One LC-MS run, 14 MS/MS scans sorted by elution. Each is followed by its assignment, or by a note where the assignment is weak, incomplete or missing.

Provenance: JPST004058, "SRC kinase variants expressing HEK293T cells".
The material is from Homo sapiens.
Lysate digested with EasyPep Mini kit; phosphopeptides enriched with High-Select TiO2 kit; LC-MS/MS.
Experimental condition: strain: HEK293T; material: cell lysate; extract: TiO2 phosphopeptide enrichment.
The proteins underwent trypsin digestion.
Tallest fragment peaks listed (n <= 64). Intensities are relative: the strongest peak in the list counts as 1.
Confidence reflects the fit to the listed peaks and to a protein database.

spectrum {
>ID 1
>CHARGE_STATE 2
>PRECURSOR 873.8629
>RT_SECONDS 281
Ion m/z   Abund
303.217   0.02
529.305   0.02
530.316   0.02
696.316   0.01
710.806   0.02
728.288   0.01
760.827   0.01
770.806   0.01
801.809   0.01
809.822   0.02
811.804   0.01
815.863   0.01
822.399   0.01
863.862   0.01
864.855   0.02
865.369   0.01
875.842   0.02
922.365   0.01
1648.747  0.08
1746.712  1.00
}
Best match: TSC[Carbamidomethyl]SGSGERES[Phospho]PERK, 0.90
Calculated mass: 1745.7040 Da
Protein match: tRNA endonuclease ANKZF1 (ANKZF1, Q9H8Y5)
Position in protein: 46-60
Residues whose order the peaks leave open: T1-R9, P12-E13, R14-K15
Identified fragments: 303.217 (y(2)); 529.305 (y(4)); 696.316 (y(5)); 770.806 (y(13)-H2O++); 864.855 (precursor-H2O++); 922.365 (b(9)); 1746.712 (precursor)

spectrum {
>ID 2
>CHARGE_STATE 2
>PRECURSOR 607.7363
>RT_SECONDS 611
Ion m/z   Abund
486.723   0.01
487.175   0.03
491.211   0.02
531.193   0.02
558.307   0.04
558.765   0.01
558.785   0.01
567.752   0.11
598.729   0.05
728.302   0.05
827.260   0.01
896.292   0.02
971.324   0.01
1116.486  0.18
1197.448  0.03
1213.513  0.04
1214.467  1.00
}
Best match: Y[Phospho]RSPY[Phospho]SGPK, 0.55; else YRS[Phospho]PY[Phospho]SGPK, 0.35; else none of these, 0.10
Protein match: RNA-binding protein 39 (RBM39, Q14498)
Position in protein: 95-103
Identified fragments (first sequence): 487.175 (b(3)); 598.729 (precursor-H2O++); 728.302 (y(6)); 827.260 (b(5)); 971.324 (b(7)); 1214.467 (precursor)

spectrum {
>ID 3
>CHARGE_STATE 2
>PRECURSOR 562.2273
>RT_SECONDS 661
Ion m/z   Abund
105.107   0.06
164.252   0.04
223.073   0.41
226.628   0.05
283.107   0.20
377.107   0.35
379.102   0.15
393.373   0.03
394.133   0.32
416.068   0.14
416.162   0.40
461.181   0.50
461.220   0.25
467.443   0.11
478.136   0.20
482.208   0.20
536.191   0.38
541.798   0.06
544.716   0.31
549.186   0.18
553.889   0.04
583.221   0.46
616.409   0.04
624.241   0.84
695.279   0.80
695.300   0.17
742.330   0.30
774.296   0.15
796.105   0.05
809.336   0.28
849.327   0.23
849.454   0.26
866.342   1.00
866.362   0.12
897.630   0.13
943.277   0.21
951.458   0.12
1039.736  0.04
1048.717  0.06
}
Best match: EQGNAYY[Phospho]AK, 0.98
Calculated mass: 1122.4383 Da
Protein match: DnaJ homolog subfamily C member 7 (DNAJC7, Q99615)
Position in protein: 33-41
Residues whose order the peaks leave open: E1-Q2, G3-N4, Y7-K9
Identified fragments: 461.181 (y(3)); 478.136 (int. AYY[Phospho]); 624.241 (y(4)); 695.279 (y(5)); 866.342 (y(7))

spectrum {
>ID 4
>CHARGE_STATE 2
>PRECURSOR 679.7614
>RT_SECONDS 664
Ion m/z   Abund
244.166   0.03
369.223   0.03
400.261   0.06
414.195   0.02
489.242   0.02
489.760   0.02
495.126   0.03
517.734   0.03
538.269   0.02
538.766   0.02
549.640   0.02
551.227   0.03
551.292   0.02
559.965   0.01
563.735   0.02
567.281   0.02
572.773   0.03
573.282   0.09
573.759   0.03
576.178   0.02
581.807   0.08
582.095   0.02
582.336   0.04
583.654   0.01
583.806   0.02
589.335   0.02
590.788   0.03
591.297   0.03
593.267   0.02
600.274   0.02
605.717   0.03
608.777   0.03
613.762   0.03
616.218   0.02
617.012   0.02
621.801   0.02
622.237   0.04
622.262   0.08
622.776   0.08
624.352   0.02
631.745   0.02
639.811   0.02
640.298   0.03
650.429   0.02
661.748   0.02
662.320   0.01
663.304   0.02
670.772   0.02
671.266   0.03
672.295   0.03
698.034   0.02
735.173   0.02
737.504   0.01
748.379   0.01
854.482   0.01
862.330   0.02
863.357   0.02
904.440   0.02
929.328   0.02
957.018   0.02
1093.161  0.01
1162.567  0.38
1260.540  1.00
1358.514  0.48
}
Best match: DS[Phospho]GS[Phospho]DLSHRPK, 0.90
Calculated mass: 1357.5065 Da
Protein match: Histone acetyltransferase KAT7 (KAT7, O95251)
Position in protein: 161-171
Residues whose order the peaks leave open: S2-D5, S7-H8, P10-K11
Identified fragments: 244.166 (y(2)); 369.223 (y(6)++); 400.261 (y(3)); 489.760 (y(9)-H3PO4++); 622.237 (y(10)++); 624.352 (y(5)); 735.173 (b(6)); 1358.514 (precursor)

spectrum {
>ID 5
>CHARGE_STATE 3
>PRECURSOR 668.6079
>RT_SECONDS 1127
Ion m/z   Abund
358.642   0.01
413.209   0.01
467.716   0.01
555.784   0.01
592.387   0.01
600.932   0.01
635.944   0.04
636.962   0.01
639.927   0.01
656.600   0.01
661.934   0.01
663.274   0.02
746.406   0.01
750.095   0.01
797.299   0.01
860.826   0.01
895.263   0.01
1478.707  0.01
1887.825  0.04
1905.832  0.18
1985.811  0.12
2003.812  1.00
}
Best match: S[Phospho]PYGSRS[Phospho]PFEHSVEHK, 0.45; else S[Phospho]PYGS[Phospho]RSPFEHSVEHK, 0.10; else SPY[Phospho]GSRS[Phospho]PFEHSVEHK, 0.10; else S[Phospho]PY[Phospho]GSRSPFEHSVEHK, 0.10; else none of these, 0.25
Identified fragments (first sequence): 413.209 (y(3)); 635.944 (precursor-H3PO4+++); 797.299 (b(7)-H3PO4); 860.826 (b(14)++); 895.263 (b(7)); 1478.707 (y(13)-H3PO4); 2003.812 (precursor)

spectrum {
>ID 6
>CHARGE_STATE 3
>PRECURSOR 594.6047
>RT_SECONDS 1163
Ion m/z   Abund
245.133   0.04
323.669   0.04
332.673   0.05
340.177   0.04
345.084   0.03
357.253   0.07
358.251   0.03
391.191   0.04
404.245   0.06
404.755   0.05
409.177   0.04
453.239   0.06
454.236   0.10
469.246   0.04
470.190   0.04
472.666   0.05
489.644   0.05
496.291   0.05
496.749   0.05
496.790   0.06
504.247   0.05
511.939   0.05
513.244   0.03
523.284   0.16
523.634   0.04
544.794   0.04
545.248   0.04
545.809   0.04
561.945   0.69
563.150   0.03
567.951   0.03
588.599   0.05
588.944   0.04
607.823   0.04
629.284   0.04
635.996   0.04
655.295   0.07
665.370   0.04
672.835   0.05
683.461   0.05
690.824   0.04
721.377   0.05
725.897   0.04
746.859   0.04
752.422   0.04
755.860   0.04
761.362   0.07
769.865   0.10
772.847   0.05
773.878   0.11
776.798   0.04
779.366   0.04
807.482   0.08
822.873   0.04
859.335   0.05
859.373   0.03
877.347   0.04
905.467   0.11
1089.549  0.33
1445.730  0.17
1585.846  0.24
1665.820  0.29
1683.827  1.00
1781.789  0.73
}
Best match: HTTSVS[Phospho]PSPAGRS[Phospho]PLK, 0.60; else HTTS[Phospho]VSPSPAGRS[Phospho]PLK, 0.25
Protein match: Dedicator of cytokinesis protein 4 (DOCK4, Q8N1I0)
Position in protein: 1803-1818
Identified fragments (first sequence): 357.253 (y(3)); 404.245 (y(8)-H3PO4++); 409.177 (b(4)-H2O); 453.239 (y(8)++); 496.291 (y(10)-H3PO4++); 496.749 (y(9)++); 496.790 (y(10)-H3PO4++ 13C); 561.945 (precursor-H3PO4+++); 588.599 (precursor-H2O+++); 672.835 (y(13)-H3PO4++); 773.878 (y(15)-H3PO4++); 779.366 (b(8)-H3PO4); 807.482 (y(8)-H3PO4); 822.873 (y(15)++); 859.335 (b(8)-H2O); 877.347 (b(8)); 905.467 (y(8)); 1089.549 (y(10)); 1445.730 (y(14)-H3PO4)

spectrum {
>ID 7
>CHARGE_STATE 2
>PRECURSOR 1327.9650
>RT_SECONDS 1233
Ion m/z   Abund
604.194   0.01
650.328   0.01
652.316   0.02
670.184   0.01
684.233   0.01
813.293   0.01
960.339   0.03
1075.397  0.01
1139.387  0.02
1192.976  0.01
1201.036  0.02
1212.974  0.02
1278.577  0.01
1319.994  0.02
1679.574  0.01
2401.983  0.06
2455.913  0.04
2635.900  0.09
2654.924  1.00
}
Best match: EVDQDDEENS[Phospho]EEDEM[Oxidation]DSGTMVR, 0.55; else none of these, 0.45
Identified fragments: 650.328 (y(6)); 813.293 (b(7)-H2O); 960.339 (b(8)); 2654.924 (precursor)

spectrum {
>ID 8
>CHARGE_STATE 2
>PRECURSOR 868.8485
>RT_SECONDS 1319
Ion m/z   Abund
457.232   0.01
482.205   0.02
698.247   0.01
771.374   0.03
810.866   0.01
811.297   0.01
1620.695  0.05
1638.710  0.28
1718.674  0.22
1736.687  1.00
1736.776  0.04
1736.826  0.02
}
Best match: none found

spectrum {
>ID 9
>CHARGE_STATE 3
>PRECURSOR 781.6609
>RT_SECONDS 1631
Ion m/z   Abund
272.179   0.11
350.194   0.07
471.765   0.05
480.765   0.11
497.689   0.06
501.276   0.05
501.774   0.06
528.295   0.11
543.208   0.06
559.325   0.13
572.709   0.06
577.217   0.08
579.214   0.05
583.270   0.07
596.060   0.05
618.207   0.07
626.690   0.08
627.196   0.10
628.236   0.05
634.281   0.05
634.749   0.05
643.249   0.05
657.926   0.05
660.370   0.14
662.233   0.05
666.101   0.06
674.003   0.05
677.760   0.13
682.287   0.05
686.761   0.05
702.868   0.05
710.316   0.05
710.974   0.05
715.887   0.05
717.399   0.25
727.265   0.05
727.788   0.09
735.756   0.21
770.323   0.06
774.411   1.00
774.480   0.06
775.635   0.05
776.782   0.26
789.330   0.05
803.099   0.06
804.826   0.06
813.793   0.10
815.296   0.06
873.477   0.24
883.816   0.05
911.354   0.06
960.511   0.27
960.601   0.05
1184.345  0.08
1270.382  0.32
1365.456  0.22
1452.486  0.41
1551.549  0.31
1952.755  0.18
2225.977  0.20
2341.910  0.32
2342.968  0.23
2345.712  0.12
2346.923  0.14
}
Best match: RTSS[Phospho]TC[Carbamidomethyl]S[Phospho]NESLSVGGTSVTPR, 0.15; else RTS[Phospho]STC[Carbamidomethyl]S[Phospho]NESLSVGGTSVTPR, 0.15; else RTS[Phospho]S[Phospho]TC[Carbamidomethyl]SNESLSVGGTSVTPR, 0.10; else RTSST[Phospho]C[Carbamidomethyl]S[Phospho]NESLSVGGTSVTPR, 0.05; else none of these, 0.55
Identified fragments (first sequence): 350.194 (y(7)-H2O++); 480.765 (y(10)++); 528.295 (y(11)-H2O++); 559.325 (y(5)); 626.690 (b(10)-H2O++); 627.196 (b(10)-H2O++ 13C); 643.249 (b(11)-H3PO4++); 660.370 (y(6)); 686.761 (b(12)-H3PO4++); 717.399 (y(7)); 735.756 (b(12)++); 774.411 (y(8)); 776.782 (b(13)-NH3++); 813.793 (b(14)++); 873.477 (y(9)); 883.816 (b(16)-H2O++); 960.511 (y(10)); 1270.382 (b(10)); 1365.456 (b(11)-H2O); 1452.486 (b(12)-H2O); 1551.549 (b(13)-H2O); 1952.755 (b(18)-H2O); 2342.968 (precursor)

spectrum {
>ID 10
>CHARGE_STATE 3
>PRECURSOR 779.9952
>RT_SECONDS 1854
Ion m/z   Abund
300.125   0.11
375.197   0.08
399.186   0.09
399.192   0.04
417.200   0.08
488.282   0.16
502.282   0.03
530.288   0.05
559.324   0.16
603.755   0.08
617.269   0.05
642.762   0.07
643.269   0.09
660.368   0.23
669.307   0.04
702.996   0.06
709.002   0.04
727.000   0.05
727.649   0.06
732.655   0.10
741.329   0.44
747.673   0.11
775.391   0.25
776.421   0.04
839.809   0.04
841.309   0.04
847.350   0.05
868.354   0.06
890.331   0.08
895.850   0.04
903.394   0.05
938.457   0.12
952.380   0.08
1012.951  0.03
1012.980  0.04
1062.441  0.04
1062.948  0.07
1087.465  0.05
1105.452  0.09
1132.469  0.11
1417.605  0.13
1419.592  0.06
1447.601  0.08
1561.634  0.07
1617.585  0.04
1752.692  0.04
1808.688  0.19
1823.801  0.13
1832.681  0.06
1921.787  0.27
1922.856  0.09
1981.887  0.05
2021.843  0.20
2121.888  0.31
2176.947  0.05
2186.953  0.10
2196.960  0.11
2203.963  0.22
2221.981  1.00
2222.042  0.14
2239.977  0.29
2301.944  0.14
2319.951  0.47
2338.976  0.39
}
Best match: DTTVISHS[Phospho]PNTS[Phospho]YDTALEAR, 0.65; else DTTVIS[Phospho]HSPNTS[Phospho]YDTALEAR, 0.20; else DTTVISHS[Phospho]PNTSY[Phospho]DTALEAR, 0.10
Protein match: Angiomotin (AMOT, Q4VCS5)
Position in protein: 707-726
Identified fragments (first sequence): 300.125 (b(3)-H2O); 375.197 (y(3)); 399.186 (b(4)-H2O); 417.200 (b(4)); 488.282 (y(4)); 530.288 (b(5)); 559.324 (y(5)); 603.755 (y(10)++); 617.269 (b(11)++); 660.368 (y(6)); 775.391 (y(7)); 839.809 (b(14)++); 890.331 (b(15)++); 895.850 (y(15)-H2O++); 938.457 (y(8)); 952.380 (y(16)-H2O++); 1087.465 (y(9)-H2O); 1105.452 (y(9)); 1132.469 (b(10)); 1417.605 (y(12)); 1752.692 (b(16)-H3PO4); 1808.688 (y(15)); 1823.801 (y(16)-H3PO4); 1832.681 (b(16)-H2O); 1921.787 (y(16)); 1922.856 (y(17)-H3PO4); 2121.888 (y(18))

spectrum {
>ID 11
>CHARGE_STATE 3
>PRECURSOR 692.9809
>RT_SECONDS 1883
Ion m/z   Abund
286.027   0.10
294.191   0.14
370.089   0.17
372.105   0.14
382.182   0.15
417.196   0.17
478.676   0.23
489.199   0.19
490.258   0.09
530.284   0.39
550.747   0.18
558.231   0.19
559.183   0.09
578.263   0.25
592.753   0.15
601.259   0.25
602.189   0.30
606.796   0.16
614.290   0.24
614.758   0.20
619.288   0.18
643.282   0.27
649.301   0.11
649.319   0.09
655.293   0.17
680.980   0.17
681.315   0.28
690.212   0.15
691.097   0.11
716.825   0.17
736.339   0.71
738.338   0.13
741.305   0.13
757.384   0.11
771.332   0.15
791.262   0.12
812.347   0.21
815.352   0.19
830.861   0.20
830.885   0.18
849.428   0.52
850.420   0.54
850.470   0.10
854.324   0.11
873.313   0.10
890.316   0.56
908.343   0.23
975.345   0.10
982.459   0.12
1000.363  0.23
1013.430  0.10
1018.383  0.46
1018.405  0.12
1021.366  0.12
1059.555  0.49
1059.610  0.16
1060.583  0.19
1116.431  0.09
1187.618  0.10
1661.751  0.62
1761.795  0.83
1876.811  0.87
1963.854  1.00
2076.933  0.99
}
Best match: LSDTTEY[Phospho]QPILSSYSHR, 0.98
Calculated mass: 2075.9201 Da
Protein match: Regulation of nuclear pre-mRNA domain-containing protein 2 (RPRD2, Q5VT52)
Position in protein: 863-879
Residues whose order the peaks leave open: T5-Y7, P9-I10, S13-R17
Identified fragments: 382.182 (y(3)-NH3); 417.196 (b(4)); 530.284 (y(9)++); 602.189 (int. TEY[Phospho]Q); 649.301 (y(5)); 736.339 (y(6)); 771.332 (y(12)-H2O++); 830.861 (y(13)++); 849.428 (y(7)); 890.316 (b(7)); 1000.363 (b(8)-H2O); 1018.383 (b(8)); 1059.555 (y(9)); 1187.618 (y(10)); 1761.795 (y(14)); 1876.811 (y(15)); 1963.854 (y(16)); 2076.933 (precursor)

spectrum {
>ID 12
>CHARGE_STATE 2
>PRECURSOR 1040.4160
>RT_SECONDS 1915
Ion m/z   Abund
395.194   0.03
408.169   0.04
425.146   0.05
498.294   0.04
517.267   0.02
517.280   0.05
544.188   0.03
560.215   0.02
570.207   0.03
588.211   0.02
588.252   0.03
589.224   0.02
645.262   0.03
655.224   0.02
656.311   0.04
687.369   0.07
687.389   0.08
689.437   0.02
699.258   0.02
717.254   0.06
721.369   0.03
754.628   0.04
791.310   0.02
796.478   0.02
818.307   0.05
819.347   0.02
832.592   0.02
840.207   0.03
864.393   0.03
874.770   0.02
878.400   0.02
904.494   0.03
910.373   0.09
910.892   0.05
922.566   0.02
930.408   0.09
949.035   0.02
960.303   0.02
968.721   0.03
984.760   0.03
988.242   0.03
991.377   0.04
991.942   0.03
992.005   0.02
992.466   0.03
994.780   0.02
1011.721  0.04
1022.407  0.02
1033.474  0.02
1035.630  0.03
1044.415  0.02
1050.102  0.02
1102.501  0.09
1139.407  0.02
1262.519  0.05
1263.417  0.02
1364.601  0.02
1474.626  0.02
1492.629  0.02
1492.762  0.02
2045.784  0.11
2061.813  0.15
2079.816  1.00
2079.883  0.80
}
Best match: C[Carbamidomethyl]TYYETC[Carbamidomethyl]ATY[Phospho]GLNVER, 0.90
Calculated mass: 2078.8115 Da
Residues whose order the peaks leave open: C1-Y3, A8-T9, G11-L12, N13-R16
Identified fragments: 425.146 (b(3)); 517.267 (y(4)); 560.215 (a(4)); 570.207 (b(4)-H2O); 588.211 (b(4)); 687.369 (y(6)); 699.258 (b(5)-H2O); 717.254 (b(5)); 818.307 (b(6)); 819.347 (y(13)-H2O++); 930.408 (y(7)); 1102.501 (y(9)); 1262.519 (y(10)); 1474.626 (y(12)-H2O); 1492.629 (y(12)); 2079.816 (precursor)

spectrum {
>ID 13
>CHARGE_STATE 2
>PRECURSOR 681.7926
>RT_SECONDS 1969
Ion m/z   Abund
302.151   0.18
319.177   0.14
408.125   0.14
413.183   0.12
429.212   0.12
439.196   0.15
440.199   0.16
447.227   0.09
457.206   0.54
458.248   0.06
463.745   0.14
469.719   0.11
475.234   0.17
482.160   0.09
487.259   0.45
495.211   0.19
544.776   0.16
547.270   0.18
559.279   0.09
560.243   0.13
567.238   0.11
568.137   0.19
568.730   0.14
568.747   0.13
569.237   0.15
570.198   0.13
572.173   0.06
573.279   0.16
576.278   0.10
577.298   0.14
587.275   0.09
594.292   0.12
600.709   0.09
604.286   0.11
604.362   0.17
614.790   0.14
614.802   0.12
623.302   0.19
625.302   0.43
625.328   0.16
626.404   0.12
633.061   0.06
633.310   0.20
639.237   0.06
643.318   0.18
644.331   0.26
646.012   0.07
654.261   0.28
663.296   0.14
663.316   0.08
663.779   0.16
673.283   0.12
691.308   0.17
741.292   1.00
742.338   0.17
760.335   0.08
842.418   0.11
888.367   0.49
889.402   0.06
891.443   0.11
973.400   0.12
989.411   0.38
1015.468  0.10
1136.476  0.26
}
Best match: EPFTFSS[Phospho]PASGR, 0.98
Calculated mass: 1361.5653 Da
Protein match: Transcription initiation factor TFIID subunit 2 (TAF2, Q6P1X5)
Position in protein: 1179-1190
Residues whose order the peaks leave open: E1-P2, P8-A9, S10-R12
Identified fragments: 302.151 (y(3)-NH3); 319.177 (y(3)); 457.206 (b(4)-H2O); 487.259 (y(5)); 495.211 (y(9)++); 568.747 (y(10)++); 604.286 (b(5)-H2O); 643.318 (y(7)-H3PO4); 654.261 (y(6)); 673.283 (precursor-NH3++); 691.308 (b(6)-H2O); 741.292 (y(7)); 888.367 (y(8)); 891.443 (y(9)-H3PO4); 989.411 (y(9)); 1136.476 (y(10))

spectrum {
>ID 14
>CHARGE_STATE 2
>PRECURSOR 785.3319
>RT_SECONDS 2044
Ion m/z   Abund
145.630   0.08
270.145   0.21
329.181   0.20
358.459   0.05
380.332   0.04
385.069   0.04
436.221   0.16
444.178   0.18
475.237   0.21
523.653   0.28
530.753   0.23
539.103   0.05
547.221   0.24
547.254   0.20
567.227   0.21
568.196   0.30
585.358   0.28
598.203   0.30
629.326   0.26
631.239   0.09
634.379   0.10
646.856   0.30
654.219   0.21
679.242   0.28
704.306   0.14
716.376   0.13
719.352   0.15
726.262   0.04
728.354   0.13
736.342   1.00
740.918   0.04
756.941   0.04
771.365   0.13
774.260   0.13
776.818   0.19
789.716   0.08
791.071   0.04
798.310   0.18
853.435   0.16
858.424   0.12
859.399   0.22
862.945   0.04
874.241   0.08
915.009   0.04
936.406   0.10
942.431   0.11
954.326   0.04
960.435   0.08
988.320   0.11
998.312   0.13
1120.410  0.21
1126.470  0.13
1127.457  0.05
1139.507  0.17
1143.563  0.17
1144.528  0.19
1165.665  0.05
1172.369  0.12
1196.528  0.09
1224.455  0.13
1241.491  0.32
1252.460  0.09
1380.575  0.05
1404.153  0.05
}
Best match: NTIDS[Phospho]TSSFSQFR, 0.50; else NTIDST[Phospho]SSFSQFR, 0.20; else NTIDSTS[Phospho]SFSQFR, 0.05; else NTIDSTSS[Phospho]FSQFR, 0.05; else none of these, 0.20
Protein match: CDK5 and ABL1 enzyme substrate 1 (CABLES1, Q8TDN4)
Position in protein: 414-426
Identified fragments (first sequence): 329.181 (b(3)); 736.342 (precursor-H3PO4++); 771.365 (y(6)); 776.818 (precursor-NH3++); 858.424 (y(7)); 942.431 (y(8)-NH3); 1120.410 (b(10)); 1126.470 (y(9)); 1224.455 (y(10)-NH3); 1241.491 (y(10))